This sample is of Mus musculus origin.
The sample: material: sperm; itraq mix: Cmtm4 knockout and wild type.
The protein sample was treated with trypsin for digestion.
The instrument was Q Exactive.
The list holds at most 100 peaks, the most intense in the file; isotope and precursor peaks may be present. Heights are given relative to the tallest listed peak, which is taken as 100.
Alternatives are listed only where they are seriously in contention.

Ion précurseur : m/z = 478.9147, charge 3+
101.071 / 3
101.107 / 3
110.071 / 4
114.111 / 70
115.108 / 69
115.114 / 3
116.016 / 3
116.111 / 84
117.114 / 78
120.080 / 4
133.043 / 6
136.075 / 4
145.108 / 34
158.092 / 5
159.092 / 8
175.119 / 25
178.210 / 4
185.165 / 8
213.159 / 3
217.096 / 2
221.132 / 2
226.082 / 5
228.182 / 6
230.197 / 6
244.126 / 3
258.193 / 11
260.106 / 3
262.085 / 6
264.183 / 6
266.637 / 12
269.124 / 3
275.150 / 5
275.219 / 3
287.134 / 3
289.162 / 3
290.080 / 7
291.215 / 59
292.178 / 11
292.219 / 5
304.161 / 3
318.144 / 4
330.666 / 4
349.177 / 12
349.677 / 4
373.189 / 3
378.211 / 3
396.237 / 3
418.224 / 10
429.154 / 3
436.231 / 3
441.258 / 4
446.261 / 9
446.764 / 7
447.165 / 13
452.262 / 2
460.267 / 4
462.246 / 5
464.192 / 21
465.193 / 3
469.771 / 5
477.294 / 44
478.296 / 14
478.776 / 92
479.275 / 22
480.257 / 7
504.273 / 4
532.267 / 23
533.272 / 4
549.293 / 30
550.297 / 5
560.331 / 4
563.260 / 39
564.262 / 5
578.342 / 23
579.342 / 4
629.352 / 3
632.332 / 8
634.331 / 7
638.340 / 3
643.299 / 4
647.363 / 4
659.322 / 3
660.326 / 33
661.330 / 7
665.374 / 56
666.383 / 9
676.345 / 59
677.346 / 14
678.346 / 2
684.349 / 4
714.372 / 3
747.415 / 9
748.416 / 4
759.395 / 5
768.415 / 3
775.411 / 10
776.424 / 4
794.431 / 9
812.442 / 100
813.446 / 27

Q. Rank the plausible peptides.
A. [iTRAQ4plex]-IC[Carbamidomethyl]NQVLVC[Carbamidomethyl]ER [near certain, 99%]

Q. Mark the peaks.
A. imm(Q) (101.071) | reporter ion (114.111) | reporter ion (115.108) | reporter ion (115.114) | reporter ion (116.111) | reporter ion (117.114) | imm(C(cam)) (133.043) | cleaved tag (145.108) | y1-NH3 (158.092) | y1 (175.119) | a1 (230.197) | b1 (258.193) | y2-NH3 (287.134) | y2 (304.161) | int LVC[Carbamidomethyl] (373.189) | b2 (418.224) | y3-NH3 (447.165) | y3 (464.192) | y3 M+1 (465.193) | a3 (504.273) | b3 (532.267) | b3 M+1 (533.272) | y4 (563.260) | y4 M+1 (564.262) | a4 (632.332) | b4-NH3 (643.299) | y5-NH3 (659.322) | b4 (660.326) | b4 M+1 (661.330) | y5 (676.345) | y5 M+1 (677.346) | y5 M+2 (678.346) | b5 (759.395) | y6 (775.411)

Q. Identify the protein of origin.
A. Succinate--CoA ligase [ADP-forming] subunit beta, mitochondrial (Sucla2, Q9Z2I9), residues 151 to 160.

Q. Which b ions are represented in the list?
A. b1, b2, b3, b4 and b5.

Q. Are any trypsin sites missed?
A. Missed cleavages: none.